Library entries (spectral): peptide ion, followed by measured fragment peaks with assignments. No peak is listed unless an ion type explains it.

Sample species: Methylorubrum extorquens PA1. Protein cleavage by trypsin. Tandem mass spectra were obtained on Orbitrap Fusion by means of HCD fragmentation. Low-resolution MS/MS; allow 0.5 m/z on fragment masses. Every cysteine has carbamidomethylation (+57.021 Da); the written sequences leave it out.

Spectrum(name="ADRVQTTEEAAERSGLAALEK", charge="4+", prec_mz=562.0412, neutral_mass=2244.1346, peaks=[(147.1, 27, "y1"), (258.2, 19, "y2-H2O"), (276.2, 17, "y2"), (336.3, 14, "b6 2+"), (406.2, 35, "y12 3+"), (442.2, 32, "b4"), (537.6, 18, "y10 2+"), (557.9, 20, "p-H2O 4+"), (570.4, 20, "b5"), (573.0, 74, "y11 2+"), (608.5, 71, "y12 2+"), (673.1, 99, "y13 2+"), (687.3, 19, "y19 3+"), (725.7, 15, "y20 3+"), (737.6, 100, "y14 2+"), (787.9, 22, "y15 2+"), (838.8, 20, "y16 2+")])
Certainty: 99%